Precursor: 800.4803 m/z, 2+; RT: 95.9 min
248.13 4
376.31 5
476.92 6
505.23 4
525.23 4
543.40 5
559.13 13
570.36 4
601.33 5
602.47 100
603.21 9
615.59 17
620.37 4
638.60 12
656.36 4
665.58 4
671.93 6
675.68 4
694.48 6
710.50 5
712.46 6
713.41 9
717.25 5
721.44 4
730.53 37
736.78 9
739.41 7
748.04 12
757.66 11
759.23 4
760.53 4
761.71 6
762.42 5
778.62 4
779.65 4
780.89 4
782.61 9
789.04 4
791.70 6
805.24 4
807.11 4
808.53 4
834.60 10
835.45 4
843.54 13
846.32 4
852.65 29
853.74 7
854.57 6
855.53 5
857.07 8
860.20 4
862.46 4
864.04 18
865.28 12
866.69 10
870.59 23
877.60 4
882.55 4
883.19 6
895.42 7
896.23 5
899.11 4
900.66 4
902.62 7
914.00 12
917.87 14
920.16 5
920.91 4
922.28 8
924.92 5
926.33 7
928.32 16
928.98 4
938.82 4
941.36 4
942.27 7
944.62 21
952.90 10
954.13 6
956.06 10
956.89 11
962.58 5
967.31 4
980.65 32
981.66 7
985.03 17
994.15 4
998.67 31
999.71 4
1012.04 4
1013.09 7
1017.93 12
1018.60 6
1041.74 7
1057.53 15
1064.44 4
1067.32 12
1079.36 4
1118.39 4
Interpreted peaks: [(376.31, "y1"), (543.40, "b6"), (602.47, "y3"), (656.36, "b7"), (713.41, "y4-NH3"), (730.53, "y4"), (739.41, "b8-H2O"), (757.66, "b8"), (843.54, "y5"), (852.65, "b9-H2O"), (853.74, "b9-H2O iso1"), (870.59, "b9"), (944.62, "y6"), (980.65, "b10-H2O"), (998.67, "b10"), (999.71, "b10 iso1")]
Best match: TGTGLLLTLQPEK(tmt) (confident)
Modified residues: a TMT 6/10/11-plex tag on K13
Molecular formula: C69[13C]4H127N16[15N]O22
Calculated monoisotopic mass: 1598.9446 Da
Mass error: +0.9 ppm
Matched intensity: 37%
From protein: Lysosomal acid glucosylceramidase (Gba1, P17439)
Protein positions: 80-92
Neutral mass: 1598.946 Da
Order not shown by the fragments: T1-L6, P11-E12

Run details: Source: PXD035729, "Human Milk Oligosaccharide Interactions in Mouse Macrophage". The sample was taken from Mus musculus. Digestion was done with trypsin. Acquired with CID fragmentation. Low-resolution MS/MS; allow 0.5 m/z on fragment masses.